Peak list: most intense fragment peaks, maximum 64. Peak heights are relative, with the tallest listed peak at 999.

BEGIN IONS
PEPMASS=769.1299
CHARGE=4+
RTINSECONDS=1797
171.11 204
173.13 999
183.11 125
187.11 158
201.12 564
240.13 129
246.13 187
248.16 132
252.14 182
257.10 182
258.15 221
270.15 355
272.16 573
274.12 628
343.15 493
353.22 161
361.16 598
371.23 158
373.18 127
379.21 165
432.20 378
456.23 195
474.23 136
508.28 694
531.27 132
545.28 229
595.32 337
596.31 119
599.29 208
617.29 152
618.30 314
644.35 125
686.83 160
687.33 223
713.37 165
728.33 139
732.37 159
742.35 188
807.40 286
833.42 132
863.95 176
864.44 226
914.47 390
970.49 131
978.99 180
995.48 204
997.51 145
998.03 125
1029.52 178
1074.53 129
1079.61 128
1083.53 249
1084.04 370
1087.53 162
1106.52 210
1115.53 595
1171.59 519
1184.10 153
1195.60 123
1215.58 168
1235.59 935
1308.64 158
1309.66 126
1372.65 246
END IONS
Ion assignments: 173.13 = internal-SL-CO; 1235.59 = y11; 508.28 = y4; 274.12 = b2; 361.16 = b3; 1115.53 = y20++; 272.16 = internal-SLA; 201.12 = internal-SL; 1171.59 = b22++; 343.15 = b3-H2O; 914.47 = y16++; 432.20 = internal-C(+57.02)SLA; 595.32 = y5; 618.30 = y11++; 807.40 = y14++; 1372.65 = y12; 545.28 = b5; 864.44 = y15++ 13C; 687.33 = y12++ 13C; 258.15 = internal-AVS; 1106.52 = y20-H2O++; 171.11 = internal-AV; 456.23 = b4-H2O; 742.35 = y13-NH3++; 246.13 = a2; 978.99 = y17++; 1029.52 = y18++; 863.95 = y15++; 1215.58 = y22++; 379.21 = internal-IQH; 713.37 = b7-H2O; 686.83 = y12++; 732.37 = y6; 371.23 = internal-SLAV; 187.11 = internal-VS; 997.51 = y18-CH4SO++; 474.23 = b4; 248.16 = y2; 833.42 = y7; 970.49 = y17-NH3++; 1074.53 = y10-CH4SO; 240.13 = internal-AVS-H2O; 183.11 = internal-SL-H2O; 644.35 = b6
Matches:
* LC(+57.02)SLAVSLGDTETLIQHPASM(+15.99)THSPYTK: confident, 99%
Molecular formula: C132H213N35O45S2 | Theoretical neutral mass: 3072.4896 Da | Precursor mass error: +0.3 ppm | Matched intensity: 79% | Cleavages seen: 18 of 27 | Species: Fusobacterium nucleatum | Order not fixed by the main ion series: L1-C2, S7-L8, G9-D10, I15-Q16, P18-M21, P25-Y26, T27-K28

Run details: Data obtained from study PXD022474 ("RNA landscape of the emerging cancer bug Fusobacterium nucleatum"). Species sampled: Fusobacterium nucleatum subsp. nucleatum ATCC 23726. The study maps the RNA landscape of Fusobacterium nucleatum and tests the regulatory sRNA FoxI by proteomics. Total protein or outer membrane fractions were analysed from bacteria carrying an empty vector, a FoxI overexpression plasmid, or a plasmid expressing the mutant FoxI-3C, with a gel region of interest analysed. Conditions of this sample: strain: ATCC 23726. The peptides result from digestion with trypsin. Mass spectrometer Orbitrap Fusion, fragmentation HCD.